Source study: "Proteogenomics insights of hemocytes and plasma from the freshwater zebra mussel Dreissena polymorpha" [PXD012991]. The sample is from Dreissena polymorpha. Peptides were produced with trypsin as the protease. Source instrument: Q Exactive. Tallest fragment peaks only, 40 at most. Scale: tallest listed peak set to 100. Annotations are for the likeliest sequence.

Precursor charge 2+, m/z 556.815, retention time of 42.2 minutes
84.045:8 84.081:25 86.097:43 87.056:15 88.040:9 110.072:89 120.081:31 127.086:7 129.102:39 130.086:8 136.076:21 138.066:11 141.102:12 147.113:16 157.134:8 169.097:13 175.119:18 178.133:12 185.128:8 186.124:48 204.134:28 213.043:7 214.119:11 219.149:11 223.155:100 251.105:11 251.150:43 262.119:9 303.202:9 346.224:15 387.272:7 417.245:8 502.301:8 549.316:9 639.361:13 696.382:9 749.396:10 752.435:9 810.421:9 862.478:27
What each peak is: 147.11 is y1+ +K, 204.13 is y2+ +G, 303.20 is y3+ +V, 417.25 is y4+ +N, 749.40 is y7+ +ANF, 862.48 is y8+ +L, 251.15 is b2+ +HI, 549.32 is b5+ +LAN, 696.38 is b6+ +F, 810.42 is b7+ +N, 129.10 is y1-H2O+, 130.09 is y1-NH3+, 186.12 is y2-H2O+, 346.22 is b3-H2O+, 223.16 is a2+, 157.13 is int. LA-CO, 185.13 is int. LA, 214.12 is int. NV, 262.12 is int. NF, 84.08 is imm(K-NH3), 86.10 is imm(L/I), 87.06 is imm(N), 110.07 is imm(H), 120.08 is imm(F)
Likeliest peptide: HILANFNVGK [almost certain, 99%]
Modifications: none; Elemental formula: C51H81N15O13; Source protein: H15 domain-containing protein (DPMN_110414, A0A9D4KCB9); Protein positions: 53-62; Protein's organism: Dreissena polymorpha; Precursor neutral mass: 1111.615 Da